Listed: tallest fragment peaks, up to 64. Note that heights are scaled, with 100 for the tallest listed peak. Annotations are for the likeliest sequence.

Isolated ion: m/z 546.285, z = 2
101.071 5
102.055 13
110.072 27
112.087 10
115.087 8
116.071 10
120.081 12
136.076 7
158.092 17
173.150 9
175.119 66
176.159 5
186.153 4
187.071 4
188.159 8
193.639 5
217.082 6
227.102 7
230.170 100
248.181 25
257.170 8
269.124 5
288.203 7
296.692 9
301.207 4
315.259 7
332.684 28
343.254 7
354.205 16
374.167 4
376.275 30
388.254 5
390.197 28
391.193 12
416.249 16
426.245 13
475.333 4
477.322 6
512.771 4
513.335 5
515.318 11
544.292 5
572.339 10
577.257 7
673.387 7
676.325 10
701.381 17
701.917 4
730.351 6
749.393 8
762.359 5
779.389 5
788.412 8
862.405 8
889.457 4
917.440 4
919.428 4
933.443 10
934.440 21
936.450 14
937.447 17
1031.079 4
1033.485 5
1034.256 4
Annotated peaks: 175.12 -> y1; 391.19 -> y3; 577.26 -> y5; 676.33 -> y6; 416.25 -> b1; 515.32 -> b2; 572.34 -> b3; 701.38 -> b4; 788.41 -> b5; 158.09 -> y1-NH3; 374.17 -> y3-NH3; 388.25 -> a1; 673.39 -> a4; 102.06 -> E immonium; 112.09 -> R-NH3 immonium; 230.17 -> tag ion
Rank 1: [TMT6plex]-WVGESER, probability 0.99
Modified residues: a TMT 6/10/11-plex tag on the N-terminus
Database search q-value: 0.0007
Order not fixed by the main ion series: none

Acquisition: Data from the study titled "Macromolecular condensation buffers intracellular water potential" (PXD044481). The specimen is from Mus musculus. Experimental condition: material: primary lung fibroblasts; tmt channels: control, hypoosmotic, hyperosmotic, low temperature, high temperature (duplicates) mixed in one run. Digestion enzyme: trypsin. Spectra from Q Exactive, fragmentation method HCD.